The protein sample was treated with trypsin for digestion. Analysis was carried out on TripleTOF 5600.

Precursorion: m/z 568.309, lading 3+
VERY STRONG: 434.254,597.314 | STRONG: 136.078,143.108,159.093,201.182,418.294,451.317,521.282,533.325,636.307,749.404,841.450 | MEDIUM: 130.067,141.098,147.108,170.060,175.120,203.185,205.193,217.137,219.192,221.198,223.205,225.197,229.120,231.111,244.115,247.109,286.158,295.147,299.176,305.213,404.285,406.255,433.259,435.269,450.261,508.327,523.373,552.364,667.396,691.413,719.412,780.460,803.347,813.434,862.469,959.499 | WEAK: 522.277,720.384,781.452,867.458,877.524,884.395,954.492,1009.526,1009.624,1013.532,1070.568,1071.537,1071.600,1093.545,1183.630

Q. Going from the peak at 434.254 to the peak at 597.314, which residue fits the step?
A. Delta = 163.060; match: tyrosine (Y) (residue mass 163.063).

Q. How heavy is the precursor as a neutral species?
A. 1701.905 Da, where the mass equals 3 times (m/z − 1.00728).

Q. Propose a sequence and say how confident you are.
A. {"(itraq8)-EYPFILDAFQR": "very high"}

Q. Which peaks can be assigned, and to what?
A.
136.078 → Y immonium
175.120 → y(1)
305.213 → cleaved tag
406.255 → a(1)
434.254 → b(1)
521.282 → y(4)
597.314 → b(2)
636.307 → y(5)
749.404 → y(6)
841.450 → b(4)
862.469 → y(7)

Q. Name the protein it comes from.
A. Exosome RNA helicase MTR4 (MTREX, P42285), residues 135 to 145.

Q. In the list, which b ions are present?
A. b1, b2 and b4.

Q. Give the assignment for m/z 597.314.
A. For m/z 597.314, the assignment is b(2): the first 2 residues (EY), charge 1+.

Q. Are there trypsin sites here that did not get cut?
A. It has none.